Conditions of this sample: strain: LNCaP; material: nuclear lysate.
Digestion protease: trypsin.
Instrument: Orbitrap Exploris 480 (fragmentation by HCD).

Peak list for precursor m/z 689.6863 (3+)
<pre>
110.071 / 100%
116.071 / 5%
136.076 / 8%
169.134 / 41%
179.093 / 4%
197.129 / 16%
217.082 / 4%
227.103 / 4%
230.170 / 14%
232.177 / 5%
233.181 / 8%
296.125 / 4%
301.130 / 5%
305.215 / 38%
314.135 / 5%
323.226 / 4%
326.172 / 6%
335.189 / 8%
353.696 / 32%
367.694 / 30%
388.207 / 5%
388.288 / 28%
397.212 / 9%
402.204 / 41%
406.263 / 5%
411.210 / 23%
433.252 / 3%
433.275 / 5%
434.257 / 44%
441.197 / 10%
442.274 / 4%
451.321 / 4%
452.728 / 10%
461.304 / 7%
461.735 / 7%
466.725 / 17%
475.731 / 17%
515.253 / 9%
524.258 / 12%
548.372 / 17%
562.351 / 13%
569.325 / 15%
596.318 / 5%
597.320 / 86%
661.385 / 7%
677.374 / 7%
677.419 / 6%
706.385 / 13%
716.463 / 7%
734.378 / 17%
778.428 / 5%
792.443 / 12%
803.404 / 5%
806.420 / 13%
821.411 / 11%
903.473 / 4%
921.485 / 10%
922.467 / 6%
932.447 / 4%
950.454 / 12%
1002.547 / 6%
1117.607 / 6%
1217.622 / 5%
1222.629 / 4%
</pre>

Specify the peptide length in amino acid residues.
12 amino acid residues.

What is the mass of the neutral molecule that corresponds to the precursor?
Evaluating 3 × (m/z − 1.00728) gives 2066.037 Da.

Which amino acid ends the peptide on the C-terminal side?
P, proline.

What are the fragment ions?
  110.071 Imm-H
  597.320 b2
  434.257 b1
  169.134 PV-CO internal
  402.204 b4-H2O++
  305.215 tag ion
  367.694 b3++
  411.210 b4++
  548.372 y2
  734.378 b3
  475.731 b5++
  466.725 b5-H2O++
  197.129 PV internal
  569.325 a2
  562.351 EK[TMTpro] internal
  806.420 EDEK[TMTpro] internal
  706.385 a3
  950.454 b5
  792.443 y4
  524.258 b6++
  821.411 b4
  452.728 y5-NH3++
  441.197 PVED internal
  921.485 y5
  515.253 b6-H2O++
  136.076 Imm-Y
  1002.547 y6-H2O
  677.419 y3
  1117.607 y7
  326.172 EPV internal
  314.135 SEP internal
  301.130 YH internal
  116.071 y1
  406.263 a1
  803.404 b4-H2O
  227.103 EP internal
  932.447 b5-H2O
  217.082 SE internal
  296.125 SEP-H2O internal
  903.473 y5-H2O

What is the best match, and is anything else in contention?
{"[TMTpro]-EYHSEPVEDEK[TMTpro]P": "99%"}